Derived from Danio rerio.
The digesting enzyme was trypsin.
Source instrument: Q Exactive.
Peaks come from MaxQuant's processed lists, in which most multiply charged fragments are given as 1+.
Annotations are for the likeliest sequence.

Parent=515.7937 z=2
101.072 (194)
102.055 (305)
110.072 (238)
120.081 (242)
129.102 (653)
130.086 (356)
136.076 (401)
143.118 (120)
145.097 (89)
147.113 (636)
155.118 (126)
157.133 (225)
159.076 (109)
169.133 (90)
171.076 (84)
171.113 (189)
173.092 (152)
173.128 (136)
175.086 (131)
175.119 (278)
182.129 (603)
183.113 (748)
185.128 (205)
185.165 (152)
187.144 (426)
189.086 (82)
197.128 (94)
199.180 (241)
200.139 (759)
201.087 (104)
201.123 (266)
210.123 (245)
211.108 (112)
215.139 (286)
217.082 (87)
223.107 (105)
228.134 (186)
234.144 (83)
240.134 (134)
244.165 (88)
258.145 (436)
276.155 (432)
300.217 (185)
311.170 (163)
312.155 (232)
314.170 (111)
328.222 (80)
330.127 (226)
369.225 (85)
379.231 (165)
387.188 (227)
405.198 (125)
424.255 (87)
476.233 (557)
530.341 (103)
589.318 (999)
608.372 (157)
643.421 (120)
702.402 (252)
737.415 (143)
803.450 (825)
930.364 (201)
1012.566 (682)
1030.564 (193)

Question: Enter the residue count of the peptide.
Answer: Residue count: 9.

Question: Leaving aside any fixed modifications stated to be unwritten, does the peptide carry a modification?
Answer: No modifications to list.

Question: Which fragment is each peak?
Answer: 147.113 is y1; 276.155 is y2; 405.198 is y3; 476.233 is y4; 589.318 is y5; 702.402 is y6; 803.450 is y7; 228.134 is b2; 129.102 is y1-H2O; 130.086 is y1-NH3; 258.145 is y2-H2O; 387.188 is y3-H2O; 210.123 is b2-H2O; 211.108 is b2-NH3; 311.170 is b3-H2O; 312.155 is b3-NH3; 424.255 is b4-H2O; 608.372 is b6-H2O; 737.415 is b7-H2O; 101.072 is a1; 200.139 is a2; 157.133 is int(LA-CO); 173.092 is int(AE-CO); 173.128 is int(VT-CO); 183.113 is int(VT-H2O); 185.128 is int(LA); 187.144 is int(TI-CO); 197.128 is int(TI-H2O); 201.087 is int(AE); 201.123 is int(VT); 215.139 is int(TI); 314.170 is int(LAE); 328.222 is int(TIL); 330.127 is int(AEE); 102.055 is E immonium

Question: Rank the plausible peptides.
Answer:
* QVTILAEEK (0.99)

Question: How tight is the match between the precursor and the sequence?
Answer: Theoretical m/z = 515.7926, thus error = +2.2 ppm.

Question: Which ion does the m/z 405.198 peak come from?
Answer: m/z 405.198 is y3: the last 3 residues (EEK), charge 1+.